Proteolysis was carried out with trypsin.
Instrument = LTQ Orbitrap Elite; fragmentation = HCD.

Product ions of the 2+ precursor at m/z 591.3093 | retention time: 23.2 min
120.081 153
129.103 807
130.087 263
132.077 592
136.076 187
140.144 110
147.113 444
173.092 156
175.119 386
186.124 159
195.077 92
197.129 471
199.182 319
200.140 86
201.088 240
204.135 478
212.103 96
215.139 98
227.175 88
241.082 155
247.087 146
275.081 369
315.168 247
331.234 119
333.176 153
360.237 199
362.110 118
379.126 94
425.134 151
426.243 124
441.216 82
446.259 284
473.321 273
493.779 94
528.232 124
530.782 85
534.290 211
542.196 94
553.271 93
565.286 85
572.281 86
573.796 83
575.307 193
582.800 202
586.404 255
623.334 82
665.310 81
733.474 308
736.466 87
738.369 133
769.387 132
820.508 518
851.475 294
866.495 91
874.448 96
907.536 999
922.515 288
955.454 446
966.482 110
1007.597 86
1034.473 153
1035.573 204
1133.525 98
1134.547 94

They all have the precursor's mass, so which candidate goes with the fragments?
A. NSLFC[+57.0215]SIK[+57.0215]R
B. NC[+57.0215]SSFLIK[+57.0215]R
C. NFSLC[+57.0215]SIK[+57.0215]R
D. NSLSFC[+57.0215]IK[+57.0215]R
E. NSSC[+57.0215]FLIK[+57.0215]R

Which one? B, NC[+57.0215]SSFLIK[+57.0215]R.

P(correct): 90%
Assignments:
  175.12 y1
  360.24 y2
  473.32 y3
  586.40 y4
  733.47 y5
  820.51 y6
  907.54 y7
  534.29 y8^2
  275.08 b2
  362.11 b3
  247.09 a2
  582.80 prec-NH3^2
  120.08 imm(F)